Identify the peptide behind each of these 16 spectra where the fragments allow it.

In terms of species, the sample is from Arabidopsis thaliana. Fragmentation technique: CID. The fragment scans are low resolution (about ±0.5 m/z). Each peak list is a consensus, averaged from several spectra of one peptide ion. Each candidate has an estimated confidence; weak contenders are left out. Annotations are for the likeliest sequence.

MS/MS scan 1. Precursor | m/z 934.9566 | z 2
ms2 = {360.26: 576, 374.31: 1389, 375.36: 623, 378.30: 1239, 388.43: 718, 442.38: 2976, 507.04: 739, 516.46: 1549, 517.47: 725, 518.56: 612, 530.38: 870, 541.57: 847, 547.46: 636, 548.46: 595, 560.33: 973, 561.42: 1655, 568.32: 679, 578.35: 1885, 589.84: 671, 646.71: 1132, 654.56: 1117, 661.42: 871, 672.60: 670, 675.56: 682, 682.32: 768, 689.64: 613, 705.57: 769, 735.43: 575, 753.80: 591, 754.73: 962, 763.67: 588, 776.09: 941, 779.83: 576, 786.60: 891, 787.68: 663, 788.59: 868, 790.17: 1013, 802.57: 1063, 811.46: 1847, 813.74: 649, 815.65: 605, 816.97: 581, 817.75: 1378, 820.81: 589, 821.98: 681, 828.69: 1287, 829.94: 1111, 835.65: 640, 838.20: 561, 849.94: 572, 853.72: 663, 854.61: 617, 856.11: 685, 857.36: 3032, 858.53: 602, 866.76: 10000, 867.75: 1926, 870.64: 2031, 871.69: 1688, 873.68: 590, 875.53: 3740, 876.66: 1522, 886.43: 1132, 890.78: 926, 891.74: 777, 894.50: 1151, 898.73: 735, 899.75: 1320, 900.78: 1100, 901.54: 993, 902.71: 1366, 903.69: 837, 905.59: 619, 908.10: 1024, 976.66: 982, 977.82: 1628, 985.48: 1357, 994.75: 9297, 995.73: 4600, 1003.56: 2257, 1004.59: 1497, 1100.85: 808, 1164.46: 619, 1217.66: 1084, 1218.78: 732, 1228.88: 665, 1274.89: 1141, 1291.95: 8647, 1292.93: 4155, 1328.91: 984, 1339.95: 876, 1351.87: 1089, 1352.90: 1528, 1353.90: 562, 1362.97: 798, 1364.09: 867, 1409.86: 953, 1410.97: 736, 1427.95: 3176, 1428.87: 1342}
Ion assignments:
442.38 → y4+
541.57 → y5+
654.56 → y6+
866.76 → y8+
994.75 → y9+
547.46 → y10++
1291.95 → y12+
646.71 → y12++
1362.97 → y13+
378.30 → b3+
578.35 → b5+
875.53 → b8+
1003.56 → b9+
1427.95 → b13+
1274.89 → y12-NH3+
360.26 → b3-H2O+
560.33 → b5-H2O+
985.48 → b9-H2O+
1409.86 → b13-H2O+
867.75 → y8+ isotope
876.66 → b8+ isotope
995.73 → y9+ isotope
1004.59 → b9+ isotope
1292.93 → y12+ isotope
1410.97 → b13-H2O+ isotope
1428.87 → b13+ isotope
Peptide call: M(ox)DDEAPTVQPDLVPVAR
Confidence: secure
Competing matches: none
Modifications: oxidation on M1 | Monoisotopic mass: 1867.8986 Da

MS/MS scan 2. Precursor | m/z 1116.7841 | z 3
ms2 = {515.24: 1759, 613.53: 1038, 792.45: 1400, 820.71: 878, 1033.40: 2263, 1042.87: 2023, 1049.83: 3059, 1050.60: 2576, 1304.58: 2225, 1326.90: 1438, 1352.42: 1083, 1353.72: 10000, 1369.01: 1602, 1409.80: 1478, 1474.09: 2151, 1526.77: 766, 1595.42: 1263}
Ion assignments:
792.45 → y12++
1353.72 → y22++
1474.09 → y24++
515.24 → b4+
1595.42 → b13+
1304.58 → y22-H3PO4++
1369.01 → y23-H3PO4++
1049.83 → b18-H2O++
Peptide call: (ac)-MDLIQSYEEEDEAVASS(ph)PES(ph)S(ph)PPRMLK(me2)
Confidence: outside chance
Competing matches: (ac)-MDLIQSYEEEDEAVAS(ph)S(ph)PESS(ph)PPRMLK(me2) - outside chance; (ac)-MDLIQS(ph)YEEEDEAVASS(ph)PESS(ph)PPRMLK(me2) - outside chance; (ac)-MDLIQSYEEEDEAVAS(ph)SPES(ph)S(ph)PPRMLK(me2) - outside chance
The site of the modification is ambiguous.

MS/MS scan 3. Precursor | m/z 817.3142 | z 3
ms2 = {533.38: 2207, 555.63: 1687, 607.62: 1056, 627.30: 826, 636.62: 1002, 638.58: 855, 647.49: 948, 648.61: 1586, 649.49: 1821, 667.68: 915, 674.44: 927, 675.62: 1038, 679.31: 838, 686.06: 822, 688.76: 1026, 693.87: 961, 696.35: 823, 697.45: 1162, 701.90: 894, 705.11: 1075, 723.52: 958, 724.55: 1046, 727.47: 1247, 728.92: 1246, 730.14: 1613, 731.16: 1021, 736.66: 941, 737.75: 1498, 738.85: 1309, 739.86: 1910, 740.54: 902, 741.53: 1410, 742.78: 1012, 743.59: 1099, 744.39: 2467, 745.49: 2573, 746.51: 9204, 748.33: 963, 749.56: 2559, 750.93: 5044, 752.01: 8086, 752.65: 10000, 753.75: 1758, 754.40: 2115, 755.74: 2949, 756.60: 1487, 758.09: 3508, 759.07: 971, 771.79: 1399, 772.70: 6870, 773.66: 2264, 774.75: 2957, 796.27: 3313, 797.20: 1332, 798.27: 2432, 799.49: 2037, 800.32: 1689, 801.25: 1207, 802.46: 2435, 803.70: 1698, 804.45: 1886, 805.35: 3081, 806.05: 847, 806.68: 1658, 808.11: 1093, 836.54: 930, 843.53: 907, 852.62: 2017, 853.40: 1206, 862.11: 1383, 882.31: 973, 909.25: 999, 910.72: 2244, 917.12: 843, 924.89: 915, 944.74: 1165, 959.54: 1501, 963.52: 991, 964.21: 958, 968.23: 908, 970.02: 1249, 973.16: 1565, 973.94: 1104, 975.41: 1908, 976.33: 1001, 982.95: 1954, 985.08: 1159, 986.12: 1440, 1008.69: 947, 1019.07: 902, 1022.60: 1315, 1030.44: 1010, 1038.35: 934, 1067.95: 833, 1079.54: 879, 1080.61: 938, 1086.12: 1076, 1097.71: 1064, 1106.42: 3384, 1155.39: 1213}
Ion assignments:
533.38 → y5+
728.92 → y12++
649.49 → b6+
696.35 → b12++
959.54 → b16++
746.51 → b7-H2O+
Peptide call: (me2)-ISGHIIDDDDS(ph)DDS(ph)EDGSLTR
Confidence: favoured
Competing matches: (me2)-ISGHIIDDDDS(ph)DDSEDGS(ph)LTR - outside chance; (me2)-IS(ph)GHIIDDDDSDDS(ph)EDGSLTR - outside chance
The site of the modification is ambiguous.

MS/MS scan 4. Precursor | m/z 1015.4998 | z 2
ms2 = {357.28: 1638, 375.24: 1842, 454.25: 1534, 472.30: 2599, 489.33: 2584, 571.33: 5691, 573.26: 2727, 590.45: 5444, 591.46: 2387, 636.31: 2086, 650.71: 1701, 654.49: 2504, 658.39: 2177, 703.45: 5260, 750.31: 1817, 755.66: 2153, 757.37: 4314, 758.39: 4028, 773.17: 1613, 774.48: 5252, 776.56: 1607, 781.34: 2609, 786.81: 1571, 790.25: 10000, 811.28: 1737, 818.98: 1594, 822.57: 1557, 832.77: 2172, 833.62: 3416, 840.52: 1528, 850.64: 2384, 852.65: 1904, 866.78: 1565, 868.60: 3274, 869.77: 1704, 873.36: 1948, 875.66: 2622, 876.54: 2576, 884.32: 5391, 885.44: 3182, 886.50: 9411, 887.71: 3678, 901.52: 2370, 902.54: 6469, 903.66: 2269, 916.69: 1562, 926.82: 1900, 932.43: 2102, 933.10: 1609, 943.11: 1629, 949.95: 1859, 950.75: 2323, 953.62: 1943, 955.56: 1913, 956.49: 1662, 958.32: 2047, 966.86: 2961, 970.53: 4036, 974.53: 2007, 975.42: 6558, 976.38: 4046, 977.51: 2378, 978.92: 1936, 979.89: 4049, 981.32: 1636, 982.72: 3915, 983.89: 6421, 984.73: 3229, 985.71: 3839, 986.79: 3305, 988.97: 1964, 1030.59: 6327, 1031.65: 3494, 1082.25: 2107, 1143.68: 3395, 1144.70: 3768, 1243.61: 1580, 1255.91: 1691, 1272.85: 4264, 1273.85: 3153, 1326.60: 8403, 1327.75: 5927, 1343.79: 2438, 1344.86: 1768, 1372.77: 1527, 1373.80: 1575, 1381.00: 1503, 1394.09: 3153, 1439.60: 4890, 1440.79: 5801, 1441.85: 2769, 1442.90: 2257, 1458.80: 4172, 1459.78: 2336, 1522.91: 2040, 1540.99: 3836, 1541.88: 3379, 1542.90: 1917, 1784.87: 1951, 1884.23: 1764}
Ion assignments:
375.24 → y3+
489.33 → y4+
590.45 → y5+
703.45 → y6+
774.48 → y7+
902.54 → y8+
1144.70 → y10+
1459.78 → y13+
472.30 → b5+
571.33 → b6+
757.37 → b8+
886.50 → b9+
1440.79 → b14+
1784.87 → b17+
454.25 → b5-H2O+
658.39 → a7+
357.28 → b4+ or y3-H2O+
573.26 → y5-NH3+ or y10++
591.46 → y5+ isotope
903.66 → y8+ isotope
1441.85 → b14+ isotope
Peptide call: (ac)-ATAADVDAEIQ(deam)QALTNEVK
Confidence: favoured
Competing matches: (ac)-ATAADVDAEIQQ(deam)ALTNEVK - outside chance
The site of the modification is ambiguous.

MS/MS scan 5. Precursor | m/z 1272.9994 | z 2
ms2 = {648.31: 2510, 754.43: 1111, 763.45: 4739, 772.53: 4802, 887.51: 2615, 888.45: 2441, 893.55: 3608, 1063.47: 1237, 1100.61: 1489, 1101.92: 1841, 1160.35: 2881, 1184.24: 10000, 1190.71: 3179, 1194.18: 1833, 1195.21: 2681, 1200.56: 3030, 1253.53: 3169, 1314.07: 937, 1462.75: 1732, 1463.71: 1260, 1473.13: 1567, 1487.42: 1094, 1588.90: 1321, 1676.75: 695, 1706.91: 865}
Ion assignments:
772.53 → y7+
887.51 → y8+
648.31 → b6+
763.45 → b7+
754.43 → y7-H2O+
Peptide call: (me2)-GGFSRDDELGFS(ph)S(ph)DDEVSANPR
Confidence: uncertain
Competing matches: none

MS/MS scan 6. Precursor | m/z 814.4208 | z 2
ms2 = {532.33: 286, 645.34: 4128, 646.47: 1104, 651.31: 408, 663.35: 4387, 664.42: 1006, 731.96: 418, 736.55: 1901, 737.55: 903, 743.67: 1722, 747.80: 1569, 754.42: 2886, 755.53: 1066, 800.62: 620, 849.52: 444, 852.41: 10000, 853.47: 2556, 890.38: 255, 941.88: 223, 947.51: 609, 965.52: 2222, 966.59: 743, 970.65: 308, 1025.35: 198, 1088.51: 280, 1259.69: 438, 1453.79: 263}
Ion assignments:
852.41 → y7+
965.52 → y8+
663.35 → b6+
1088.51 → b10+
1453.79 → b13+
651.31 → y5-NH3+
754.42 → y7-H3PO4+
947.51 → y8-H2O+
532.33 → b5-H2O+
645.34 → b6-H2O+
646.47 → b6-H2O+ isotope
664.42 → b6+ isotope
853.47 → y7+ isotope
966.59 → y8+ isotope
Peptide call: (me2)-FSSLSLLPSQTS(ph)PK(me2)
Confidence: favoured
Competing matches: (me2)-FSSLSLLPSQT(ph)SPK(me2) - outside chance
The site of the modification is ambiguous.

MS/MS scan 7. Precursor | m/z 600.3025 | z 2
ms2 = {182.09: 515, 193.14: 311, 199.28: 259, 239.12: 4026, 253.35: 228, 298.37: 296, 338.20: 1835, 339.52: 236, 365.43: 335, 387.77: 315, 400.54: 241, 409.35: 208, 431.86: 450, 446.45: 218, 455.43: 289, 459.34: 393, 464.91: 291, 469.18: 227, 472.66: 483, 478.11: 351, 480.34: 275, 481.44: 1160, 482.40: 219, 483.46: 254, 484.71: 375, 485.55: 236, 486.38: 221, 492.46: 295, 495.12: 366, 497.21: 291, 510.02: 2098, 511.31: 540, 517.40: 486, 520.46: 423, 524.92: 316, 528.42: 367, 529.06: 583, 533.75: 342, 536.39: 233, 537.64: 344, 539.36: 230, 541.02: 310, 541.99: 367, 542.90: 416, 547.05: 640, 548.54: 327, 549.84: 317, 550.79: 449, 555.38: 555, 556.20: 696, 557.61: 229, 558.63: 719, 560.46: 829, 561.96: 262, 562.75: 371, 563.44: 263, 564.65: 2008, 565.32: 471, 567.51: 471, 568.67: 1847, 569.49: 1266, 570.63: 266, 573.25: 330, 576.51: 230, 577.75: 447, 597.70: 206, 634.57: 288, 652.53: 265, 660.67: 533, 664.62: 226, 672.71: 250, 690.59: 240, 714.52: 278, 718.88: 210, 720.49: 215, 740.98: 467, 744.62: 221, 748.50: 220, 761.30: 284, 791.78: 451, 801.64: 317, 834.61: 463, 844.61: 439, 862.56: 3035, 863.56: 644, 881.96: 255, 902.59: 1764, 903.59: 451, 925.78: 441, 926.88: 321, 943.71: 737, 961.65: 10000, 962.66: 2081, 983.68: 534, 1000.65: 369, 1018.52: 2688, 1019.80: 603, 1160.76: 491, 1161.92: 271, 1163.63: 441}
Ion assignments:
182.09 → y1+
239.12 → y2+
338.20 → y3+
409.35 → y4+
480.34 → y5+
902.59 → y9+
862.56 → b9+
961.65 → b10+
1018.52 → b11+
555.38 → b6-H2O+
863.56 → b9+ isotope
903.59 → y9+ isotope
962.66 → b10+ isotope
Peptide call: VVVTSSM(ox)AAVGY
Confidence: secure
Competing matches: none
Modifications: oxidation on M7 | Monoisotopic mass: 1198.5904 Da

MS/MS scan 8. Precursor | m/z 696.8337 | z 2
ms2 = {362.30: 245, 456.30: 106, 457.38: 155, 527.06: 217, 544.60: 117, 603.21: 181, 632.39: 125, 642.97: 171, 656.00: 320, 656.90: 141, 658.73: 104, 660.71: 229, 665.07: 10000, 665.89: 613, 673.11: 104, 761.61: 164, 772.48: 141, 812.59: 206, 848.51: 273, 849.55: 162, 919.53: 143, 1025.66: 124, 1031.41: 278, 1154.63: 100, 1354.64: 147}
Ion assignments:
362.30 → y3+
848.51 → y8+
632.39 → b7+
1031.41 → b11+
527.06 → b6-H2O+
849.55 → y8+ isotope
Peptide call: (ac)-ATN(deam)GSASSAQLSQK
Confidence: probable
Competing matches: none
Modifications: acetylation on the N-terminus and deamidation on N3 | Monoisotopic mass: 1391.6529 Da

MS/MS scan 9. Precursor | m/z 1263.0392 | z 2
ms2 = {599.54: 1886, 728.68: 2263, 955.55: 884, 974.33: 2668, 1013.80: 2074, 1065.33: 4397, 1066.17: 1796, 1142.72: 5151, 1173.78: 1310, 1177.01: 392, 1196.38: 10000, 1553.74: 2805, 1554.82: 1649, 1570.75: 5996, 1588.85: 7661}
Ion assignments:
599.54 → b4+
1013.80 → b7+
1142.72 → b8+
1553.74 → b11+
1570.75 → b12-H3PO4+
974.33 → b16-H3PO4++
728.68 → b5+ or b11-H3PO4++
1554.82 → b11+ isotope
Peptide call: (me2)-K(me2)K(me2)EEEK(me2)EES(ph)EDDGGMMSLFD
Confidence: uncertain
Competing matches: (me2)-K(me2)K(me2)EEEK(me2)EESEDDGGMMS(ph)LFD - outside chance
The site of the modification is ambiguous.

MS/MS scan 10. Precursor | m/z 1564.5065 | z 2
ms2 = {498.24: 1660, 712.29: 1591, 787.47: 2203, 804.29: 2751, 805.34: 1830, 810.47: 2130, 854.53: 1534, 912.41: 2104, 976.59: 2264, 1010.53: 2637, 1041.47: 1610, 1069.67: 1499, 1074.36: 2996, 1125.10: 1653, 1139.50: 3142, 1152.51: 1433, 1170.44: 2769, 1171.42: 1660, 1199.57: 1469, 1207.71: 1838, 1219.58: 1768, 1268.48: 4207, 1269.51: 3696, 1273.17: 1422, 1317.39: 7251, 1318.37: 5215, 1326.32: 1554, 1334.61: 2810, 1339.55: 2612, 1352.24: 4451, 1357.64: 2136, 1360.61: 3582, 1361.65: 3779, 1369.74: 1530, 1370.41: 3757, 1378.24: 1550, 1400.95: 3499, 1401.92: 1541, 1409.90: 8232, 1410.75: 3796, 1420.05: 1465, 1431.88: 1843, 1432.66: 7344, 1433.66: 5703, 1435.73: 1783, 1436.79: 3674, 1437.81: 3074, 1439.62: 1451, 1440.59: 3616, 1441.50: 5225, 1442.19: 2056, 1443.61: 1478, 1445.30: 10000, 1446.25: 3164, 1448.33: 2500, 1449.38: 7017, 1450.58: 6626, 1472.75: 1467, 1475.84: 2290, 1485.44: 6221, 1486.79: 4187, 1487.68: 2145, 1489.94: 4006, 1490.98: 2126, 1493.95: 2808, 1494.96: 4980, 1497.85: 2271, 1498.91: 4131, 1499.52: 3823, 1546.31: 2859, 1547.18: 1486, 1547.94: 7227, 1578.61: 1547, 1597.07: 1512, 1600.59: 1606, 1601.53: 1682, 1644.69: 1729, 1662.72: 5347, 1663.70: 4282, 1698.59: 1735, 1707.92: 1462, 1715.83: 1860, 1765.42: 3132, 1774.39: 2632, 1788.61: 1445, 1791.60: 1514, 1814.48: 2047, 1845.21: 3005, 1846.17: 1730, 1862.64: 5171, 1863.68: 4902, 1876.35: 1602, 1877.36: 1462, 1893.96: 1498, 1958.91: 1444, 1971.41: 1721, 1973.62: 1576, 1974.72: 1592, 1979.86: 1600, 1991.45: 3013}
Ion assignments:
787.47 → y6+
1074.36 → y9+
1317.39 → y11+
1432.66 → y12+
1547.94 → y13+
1662.72 → y14+
1791.60 → y15+
1862.64 → y16+
804.29 → y7-H3PO4+
976.59 → y9-H3PO4+
1219.58 → y11-H3PO4+
1334.61 → y12-H3PO4+
1644.69 → y14-H2O+
1893.96 → y17-H3PO4+
498.24 → a5+
805.34 → y7-H3PO4+ isotope
1318.37 → y11+ isotope
1433.66 → y12+ isotope
1663.70 → y14+ isotope
1863.68 → y16+ isotope
Peptide call: (ac)-DAPAES(ph)DAEEEAEDDDNEGDDSDNES(ph)K(me2)
Confidence: uncertain
Competing matches: (ac)-DAPAES(ph)DAEEEAEDDDNEGDDS(ph)DNESK(me2) - uncertain
The site of the modification is ambiguous.

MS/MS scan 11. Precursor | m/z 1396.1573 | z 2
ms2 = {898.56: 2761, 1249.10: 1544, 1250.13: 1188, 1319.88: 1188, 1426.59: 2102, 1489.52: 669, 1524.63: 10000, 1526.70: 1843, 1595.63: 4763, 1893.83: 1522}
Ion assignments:
1524.63 → y13+
1595.63 → y14+
1893.83 → y17+
898.56 → b9+
Peptide call: (me2)-DLGLTLAADALNAGYNSDEEVY(ph)AAAK(me2)
Confidence: outside chance
Competing matches: (me2)-DLGLTLAADALNAGYNS(ph)DEEVYAAAK(me2) - outside chance; (me2)-DLGLTLAADALNAGY(ph)NSDEEVYAAAK(me2) - outside chance
The site of the modification is ambiguous.

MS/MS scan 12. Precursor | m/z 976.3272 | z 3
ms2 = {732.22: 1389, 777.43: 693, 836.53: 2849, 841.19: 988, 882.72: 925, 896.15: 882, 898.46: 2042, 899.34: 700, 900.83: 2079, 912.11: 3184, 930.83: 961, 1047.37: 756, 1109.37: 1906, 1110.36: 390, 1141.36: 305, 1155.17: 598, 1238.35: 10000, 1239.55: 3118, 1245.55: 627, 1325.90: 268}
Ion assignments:
1047.37 → y9+
732.22 → y13++
1109.37 → b10+
1238.35 → b11+
912.11 → b16++
777.43 → y7-H3PO4+
836.53 → y15-H2O++
900.83 → y16-H2O++
1110.36 → b10+ isotope
1239.55 → b11+ isotope
Peptide call: (me2)-DAPAES(ph)DAEDEPEDDEGGDDSDSES(ph)K(me2)
Confidence: outside chance
Competing matches: (me2)-DAPAES(ph)DAEDEPEDDEGGDDSDS(ph)ESK(me2) - outside chance; (me2)-DAPAES(ph)DAEDEPEDDEGGDDS(ph)DSESK(me2) - outside chance
The site of the modification is ambiguous.

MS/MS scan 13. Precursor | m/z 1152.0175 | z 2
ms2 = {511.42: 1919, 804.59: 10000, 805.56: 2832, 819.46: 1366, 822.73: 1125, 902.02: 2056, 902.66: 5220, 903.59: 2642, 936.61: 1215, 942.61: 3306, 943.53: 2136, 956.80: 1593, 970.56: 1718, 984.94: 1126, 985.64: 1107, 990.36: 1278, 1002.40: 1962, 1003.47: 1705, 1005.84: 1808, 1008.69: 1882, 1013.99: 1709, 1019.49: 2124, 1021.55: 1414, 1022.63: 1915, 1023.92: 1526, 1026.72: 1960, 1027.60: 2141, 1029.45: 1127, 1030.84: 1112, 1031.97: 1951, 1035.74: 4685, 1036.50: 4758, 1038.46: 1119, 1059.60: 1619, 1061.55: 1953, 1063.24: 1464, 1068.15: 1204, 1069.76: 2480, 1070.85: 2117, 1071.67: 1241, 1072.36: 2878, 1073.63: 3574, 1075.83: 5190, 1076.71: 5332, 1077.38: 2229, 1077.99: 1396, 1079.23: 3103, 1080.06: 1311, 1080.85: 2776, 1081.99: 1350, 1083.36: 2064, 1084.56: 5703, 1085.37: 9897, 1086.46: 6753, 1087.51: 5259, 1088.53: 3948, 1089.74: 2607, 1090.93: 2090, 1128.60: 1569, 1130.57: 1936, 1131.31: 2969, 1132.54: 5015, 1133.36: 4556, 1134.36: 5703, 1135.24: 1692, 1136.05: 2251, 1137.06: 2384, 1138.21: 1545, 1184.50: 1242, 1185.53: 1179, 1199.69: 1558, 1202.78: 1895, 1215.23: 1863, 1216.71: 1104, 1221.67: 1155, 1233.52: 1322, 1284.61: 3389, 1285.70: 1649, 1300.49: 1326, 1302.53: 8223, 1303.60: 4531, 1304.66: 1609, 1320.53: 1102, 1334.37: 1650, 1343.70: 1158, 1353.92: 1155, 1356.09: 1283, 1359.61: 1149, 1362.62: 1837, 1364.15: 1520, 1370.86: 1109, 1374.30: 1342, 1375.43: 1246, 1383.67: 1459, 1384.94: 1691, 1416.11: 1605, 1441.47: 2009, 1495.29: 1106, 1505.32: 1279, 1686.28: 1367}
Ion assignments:
902.66 → y8+
1076.71 → y10+
970.56 → b8+
511.42 → y5-H3PO4+
804.59 → y8-H3PO4+
1035.74 → y11-H3PO4+
985.64 → b9-H3PO4+
1216.71 → b12-H3PO4+
1383.67 → b13-H2O+
903.59 → y8+ isotope
Peptide call: (me2)-LSSS(ph)PQ(deam)C(cam)TLSGSSPPVGS(ph)LPK(me2)
Confidence: outside chance
Competing matches: (me2)-LSSSPQ(deam)C(cam)TLSGSS(ph)PPVGS(ph)LPK(me2) - outside chance; (me2)-LSSSPQ(deam)C(cam)TLSGS(ph)SPPVGS(ph)LPK(me2) - outside chance; (me2)-LSS(ph)SPQ(deam)C(cam)TLSGSSPPVGS(ph)LPK(me2) - outside chance
The site of the modification is ambiguous.

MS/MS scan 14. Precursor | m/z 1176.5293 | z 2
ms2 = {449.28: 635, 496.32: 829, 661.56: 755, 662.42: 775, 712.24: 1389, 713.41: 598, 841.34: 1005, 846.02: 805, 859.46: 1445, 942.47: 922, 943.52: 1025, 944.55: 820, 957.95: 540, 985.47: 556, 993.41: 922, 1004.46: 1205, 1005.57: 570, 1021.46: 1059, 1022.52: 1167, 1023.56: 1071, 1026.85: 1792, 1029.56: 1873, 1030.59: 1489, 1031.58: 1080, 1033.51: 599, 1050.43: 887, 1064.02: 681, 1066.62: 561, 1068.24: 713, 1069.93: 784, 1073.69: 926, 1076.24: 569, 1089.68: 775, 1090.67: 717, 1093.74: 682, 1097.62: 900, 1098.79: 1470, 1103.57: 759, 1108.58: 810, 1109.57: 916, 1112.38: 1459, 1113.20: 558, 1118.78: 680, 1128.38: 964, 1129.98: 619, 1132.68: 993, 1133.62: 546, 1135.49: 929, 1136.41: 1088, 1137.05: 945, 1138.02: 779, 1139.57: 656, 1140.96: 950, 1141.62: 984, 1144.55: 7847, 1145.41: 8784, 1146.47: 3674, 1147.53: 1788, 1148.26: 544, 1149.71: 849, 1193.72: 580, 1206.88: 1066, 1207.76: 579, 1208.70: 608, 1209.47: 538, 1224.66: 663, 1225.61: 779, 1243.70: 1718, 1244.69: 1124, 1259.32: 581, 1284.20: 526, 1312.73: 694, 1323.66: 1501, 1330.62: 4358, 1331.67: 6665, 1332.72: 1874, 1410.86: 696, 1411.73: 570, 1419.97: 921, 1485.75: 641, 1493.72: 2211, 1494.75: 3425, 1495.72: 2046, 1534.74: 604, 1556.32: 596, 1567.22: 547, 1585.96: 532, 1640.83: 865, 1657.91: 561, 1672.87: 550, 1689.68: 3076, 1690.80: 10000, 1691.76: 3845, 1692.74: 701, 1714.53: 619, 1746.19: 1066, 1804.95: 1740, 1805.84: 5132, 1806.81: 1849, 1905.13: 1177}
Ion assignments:
496.32 → y4+
712.24 → y6+
841.34 → y7+
942.47 → y8+
1029.56 → y9+
1144.55 → y10+
1243.70 → y11+
1330.62 → y12+
1493.72 → y13+
1689.68 → y15+
1804.95 → y16+
449.28 → b4+
859.46 → b8+
1022.52 → b9+
1109.57 → b10+
1208.70 → b11+
1323.66 → b12+
1640.83 → b15+
1225.61 → y11-H2O+
1312.73 → y12-H2O+
1672.87 → y15-NH3+
943.52 → y17-H2O++
1004.46 → b9-H2O+
1494.75 → b14-NH3+
713.41 → y6+ isotope
1030.59 → y9+ isotope
1244.69 → y11+ isotope
1495.72 → b14-NH3+ isotope
Peptide call: N(deam)VSFVDPVYSVDSTESEFSSR
Confidence: secure
Competing matches: none
Modifications: deamidation on N1 | Monoisotopic mass: 2351.0441 Da

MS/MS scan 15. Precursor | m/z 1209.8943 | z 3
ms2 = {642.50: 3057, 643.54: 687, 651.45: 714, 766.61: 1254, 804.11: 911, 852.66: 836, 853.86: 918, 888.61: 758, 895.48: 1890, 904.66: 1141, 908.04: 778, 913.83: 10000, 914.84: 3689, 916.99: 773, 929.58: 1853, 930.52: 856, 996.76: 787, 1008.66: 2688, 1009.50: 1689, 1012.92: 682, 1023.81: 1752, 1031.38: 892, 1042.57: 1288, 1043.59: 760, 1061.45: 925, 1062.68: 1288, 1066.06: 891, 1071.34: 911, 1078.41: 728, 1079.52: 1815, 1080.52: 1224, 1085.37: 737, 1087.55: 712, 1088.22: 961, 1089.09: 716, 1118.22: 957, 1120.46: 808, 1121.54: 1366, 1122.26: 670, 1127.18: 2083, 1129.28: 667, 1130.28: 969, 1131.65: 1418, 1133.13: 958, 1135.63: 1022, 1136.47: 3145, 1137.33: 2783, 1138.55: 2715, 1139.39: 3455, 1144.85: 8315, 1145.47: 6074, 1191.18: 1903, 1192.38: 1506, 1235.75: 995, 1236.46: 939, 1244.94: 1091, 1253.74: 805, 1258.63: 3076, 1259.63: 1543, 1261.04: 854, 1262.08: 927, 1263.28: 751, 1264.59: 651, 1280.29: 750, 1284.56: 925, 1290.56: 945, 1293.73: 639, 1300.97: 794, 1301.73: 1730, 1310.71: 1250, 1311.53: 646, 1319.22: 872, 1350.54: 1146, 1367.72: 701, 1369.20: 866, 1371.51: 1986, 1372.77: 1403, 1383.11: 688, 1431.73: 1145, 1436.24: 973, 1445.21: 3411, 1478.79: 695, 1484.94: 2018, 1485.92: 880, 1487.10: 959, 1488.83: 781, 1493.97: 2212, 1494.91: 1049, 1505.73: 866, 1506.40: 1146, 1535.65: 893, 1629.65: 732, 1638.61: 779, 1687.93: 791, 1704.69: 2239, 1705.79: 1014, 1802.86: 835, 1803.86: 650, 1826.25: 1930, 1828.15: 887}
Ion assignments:
651.45 → y5+
766.61 → y6+
929.58 → y7+
1042.57 → y8+
1258.63 → y10+
1484.94 → y12+
913.83 → y15++
1061.45 → y17++
1310.71 → y21++
1493.97 → y25++
642.50 → b5+
895.48 → b8+
1008.66 → b9+
1290.56 → b11+
1802.86 → b15+
1129.28 → b19++
1350.54 → b23++
1431.73 → b24++
1012.92 → y17-H3PO4++
1488.83 → b13-H2O+
1023.81 → b18-H3PO4++
1136.47 → b20-H3PO4++
1244.94 → b22-H3PO4++
1383.11 → b24-H3PO4++
1478.79 → a13+
643.54 → b5+ isotope
930.52 → y7+ isotope
1009.50 → b9+ isotope
1043.59 → y8+ isotope
1259.63 → y10+ isotope
1485.92 → y12+ isotope
1803.86 → b15+ isotope
Peptide call: (me2)-VK(me2)NEDGPVIS(ph)DTDS(ph)EPPFLLSELYDESFLK(me2)
Confidence: uncertain
Competing matches: (me2)-VK(me2)NEDGPVISDT(ph)DS(ph)EPPFLLSELYDESFLK(me2) - outside chance; (me2)-VK(me2)NEDGPVIS(ph)DT(ph)DSEPPFLLSELYDESFLK(me2) - outside chance
The site of the modification is ambiguous.

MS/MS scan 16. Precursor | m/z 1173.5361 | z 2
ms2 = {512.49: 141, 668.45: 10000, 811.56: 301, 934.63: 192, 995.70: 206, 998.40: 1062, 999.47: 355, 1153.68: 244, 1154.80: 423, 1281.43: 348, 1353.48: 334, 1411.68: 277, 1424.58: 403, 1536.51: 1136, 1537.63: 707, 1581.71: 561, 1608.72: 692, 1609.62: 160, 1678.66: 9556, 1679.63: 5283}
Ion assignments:
668.45 → y6+
995.70 → y18++
998.40 → b8+
1281.43 → b10+
1536.51 → b13+
1678.66 → b15+
999.47 → b8+ isotope
1537.63 → b13+ isotope
1679.63 → b15+ isotope
Peptide call: (me2)-TVQS(ph)DDEDPWAAIAAPPPTTR
Confidence: favoured
Competing matches: (me2)-T(ph)VQSDDEDPWAAIAAPPPTTR - outside chance
The site of the modification is ambiguous.